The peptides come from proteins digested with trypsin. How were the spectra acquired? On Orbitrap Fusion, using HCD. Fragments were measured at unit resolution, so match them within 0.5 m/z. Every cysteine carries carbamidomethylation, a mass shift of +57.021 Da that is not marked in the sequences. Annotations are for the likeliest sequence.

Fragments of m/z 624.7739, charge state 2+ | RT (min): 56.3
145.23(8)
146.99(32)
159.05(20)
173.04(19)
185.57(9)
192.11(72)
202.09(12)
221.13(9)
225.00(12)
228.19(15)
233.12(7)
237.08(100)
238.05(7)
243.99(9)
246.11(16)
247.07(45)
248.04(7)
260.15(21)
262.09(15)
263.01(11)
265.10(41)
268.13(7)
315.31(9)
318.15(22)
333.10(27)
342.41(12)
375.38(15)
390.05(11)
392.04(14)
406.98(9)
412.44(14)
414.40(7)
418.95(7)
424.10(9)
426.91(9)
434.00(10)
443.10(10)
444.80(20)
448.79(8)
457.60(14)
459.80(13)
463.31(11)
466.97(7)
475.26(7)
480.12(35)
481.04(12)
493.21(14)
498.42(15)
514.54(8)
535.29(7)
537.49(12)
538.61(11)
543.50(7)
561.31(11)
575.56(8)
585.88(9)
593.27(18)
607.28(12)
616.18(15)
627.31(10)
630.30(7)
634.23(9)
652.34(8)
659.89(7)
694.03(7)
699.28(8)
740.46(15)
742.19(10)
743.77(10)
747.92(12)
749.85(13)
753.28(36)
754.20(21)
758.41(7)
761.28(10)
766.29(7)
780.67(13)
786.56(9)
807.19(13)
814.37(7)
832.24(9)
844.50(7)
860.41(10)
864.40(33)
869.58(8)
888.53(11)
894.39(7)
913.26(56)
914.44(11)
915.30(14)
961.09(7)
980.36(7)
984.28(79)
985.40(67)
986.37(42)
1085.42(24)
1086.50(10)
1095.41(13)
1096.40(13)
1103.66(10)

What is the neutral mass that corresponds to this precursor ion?
The expression (m/z − 1.00728) × 2 evaluates to 1247.533 Da.

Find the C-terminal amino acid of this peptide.
The residue is lysine (K).

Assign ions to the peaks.
146.99 → y1 +K
262.09 → y2 +D
333.10 → y3 +A
480.12 → y4 +F
593.27 → y5 +L
753.28 → y6 +C
913.26 → y7 +C
984.28 → y8 +A
1085.42 → y9 +T
265.10 → b2 +YT
247.07 → b2-H2O
318.15 → b3-H2O
237.08 → a2
481.04 → y4 isotope
754.20 → y6 isotope
914.44 → y7 isotope
1086.50 → y9 isotope

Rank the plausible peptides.
YTACCLFADK
Probability correct: 99%

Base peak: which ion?
m/z 237.08 is assigned as a2, that is, the first 2 residues (YT), charge 1+, minus CO.